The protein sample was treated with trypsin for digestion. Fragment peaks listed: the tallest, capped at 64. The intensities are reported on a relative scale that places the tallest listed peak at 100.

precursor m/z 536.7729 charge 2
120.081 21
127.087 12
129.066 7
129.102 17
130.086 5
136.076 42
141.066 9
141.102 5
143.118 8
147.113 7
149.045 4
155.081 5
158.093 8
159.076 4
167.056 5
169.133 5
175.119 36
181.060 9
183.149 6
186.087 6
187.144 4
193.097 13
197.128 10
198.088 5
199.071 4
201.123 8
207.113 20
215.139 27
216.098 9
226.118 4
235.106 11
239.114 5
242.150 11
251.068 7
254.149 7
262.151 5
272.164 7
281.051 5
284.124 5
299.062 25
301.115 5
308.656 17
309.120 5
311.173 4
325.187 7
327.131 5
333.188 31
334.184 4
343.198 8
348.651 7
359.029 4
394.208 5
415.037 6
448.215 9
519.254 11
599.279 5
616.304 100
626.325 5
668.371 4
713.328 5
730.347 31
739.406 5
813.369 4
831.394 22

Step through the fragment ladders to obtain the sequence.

Precursor m/z 536.7729, charge 2+, neutral mass 1071.531 Da.

y fragments, read from the C-terminus, starting with one water and one proton (19.018):
y1 175.119: +156.101 = R
y2 262.151: +87.032 = S
y3 333.188: +71.037 = A
y4 448.215: +115.027 = D
y5 519.254: +71.039 = A
y6 616.304: +97.050 = P
y7 730.347: +114.043 = N
y8 831.394: +101.047 = T
From the end of the y ladder to the whole peptide (MH+): 241.14 = possibly L/I + Q (order not shown)

b ladder, read from the N-terminal end, beginning with a proton (1.007):
b? 129.066: +128.059 = possibly Q, or A + G (order not shown)
b? 242.150: +113.084 = L/I
b? 343.198: +101.048 = T

What the steps support is [gap 128.059]LTNPADASR; they leave the rest open. Any L could be I.

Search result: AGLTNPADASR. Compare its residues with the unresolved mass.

AG accounts for the 128.059 gap (calc. 128.059).
Whole peptide: calculated 1071.531 Da, measured 1071.531.

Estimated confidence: very strong, 99%
Marked peaks: 616.304 is y6, 175.119 is y1, 333.188 is y3, 730.347 is y7, 215.139 is internal LT, 831.394 is y8, 308.656 is y6 2+, 242.150 is b3, 519.254 is y5, 197.128 is internal LT-H2O, 448.215 is y4, 216.098 is internal TN, 141.066 is internal AS-H2O, 343.198 is b4, 158.093 is y1-NH3, 325.187 is b4-H2O, 129.066 is b2, 284.124 is internal PAD, 198.088 is internal TN-H2O, 599.279 is y6-NH3, 713.328 is y7-NH3, 262.151 is y2, 159.076 is internal AS, 187.144 is internal LT-CO